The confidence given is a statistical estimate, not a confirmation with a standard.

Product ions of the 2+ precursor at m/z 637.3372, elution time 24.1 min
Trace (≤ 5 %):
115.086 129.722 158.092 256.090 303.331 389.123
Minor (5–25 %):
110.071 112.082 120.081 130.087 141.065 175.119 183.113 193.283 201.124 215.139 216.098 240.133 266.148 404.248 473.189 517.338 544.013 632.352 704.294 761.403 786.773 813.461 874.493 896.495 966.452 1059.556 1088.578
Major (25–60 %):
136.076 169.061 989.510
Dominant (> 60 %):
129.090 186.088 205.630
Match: GQVDLEDLKEK (prob. 0.99)
Theoretical neutral mass: 1272.6561 Da
Mass error: +2.9 ppm
Bond coverage: 7 of 10
Protein match: Probable glycine dehydrogenase (decarboxylating) subunit 1 (gcvPA, Q8TZJ3)
Position in protein: 191-201
Species: Pyrococcus furiosus
Residues the ladder does not order: G1-Q2, K9-K11
Fragment annotation: {"404.25": "y3 +KEK", "517.34": "y4 +L", "632.35": "y5 +D", "761.40": "y6 +E", "874.49": "y7 +L", "989.51": "y8 +D", "1088.58": "y9 +V", "186.09": "b2 +GQ", "130.09": "y1-NH3", "169.06": "b2-NH3", "158.09": "a2", "473.19": "int. DLED"}

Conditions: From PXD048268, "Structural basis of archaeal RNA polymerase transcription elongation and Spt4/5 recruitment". The biological source of the sample is Pyrococcus furiosus. Recorded for this sample: material: His-tag affinity eluate from cell lysate; genotype: His-tagged rpoD (RNA polymerase subunit D); treatment: pulldown bait: His-tagged RNA polymerase; time: 12 hours growth; medium: half-strength SME with yeast extract, peptone, pyruvate; setting: 95 °C, anaerobic. Protein cleavage by trypsin. Acquired on Q Exactive HF.